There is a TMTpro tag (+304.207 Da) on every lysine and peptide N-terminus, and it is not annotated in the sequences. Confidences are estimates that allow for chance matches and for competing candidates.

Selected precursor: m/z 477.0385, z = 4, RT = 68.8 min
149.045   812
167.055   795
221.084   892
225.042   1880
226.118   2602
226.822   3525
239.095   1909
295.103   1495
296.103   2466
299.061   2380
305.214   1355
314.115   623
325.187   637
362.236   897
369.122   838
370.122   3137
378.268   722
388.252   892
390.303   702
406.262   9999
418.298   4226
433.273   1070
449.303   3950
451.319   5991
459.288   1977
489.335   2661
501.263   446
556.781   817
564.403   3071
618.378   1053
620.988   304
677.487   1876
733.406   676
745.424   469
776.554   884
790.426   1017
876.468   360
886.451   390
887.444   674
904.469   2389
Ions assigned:
tag ion: 305.214
internal PQV: 325.187
a1: 390.303
b1: 418.298
y1: 451.319
b2: 489.335
y2: 564.403
b3: 618.378
y3: 677.487
b4: 733.406
y4: 776.554
b5: 790.426
a6: 876.468
b6-H2O: 886.451
b6-NH3: 887.444
b6: 904.469
What it could be:
1. IAEDGNPQVLIK (0.99)
Modifications: only the fixed ones
Monoisotopic mass: 1904.1228 Da
Precursor mass error: +1.1 ppm
Share of listed intensity explained: 38%
Bond coverage: 10 of 11
Observed mass: 1904.125 Da
Residues the ladder does not order: P7-Q8

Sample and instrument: Protease for the digest: trypsin. Acquired on Orbitrap Fusion Lumos.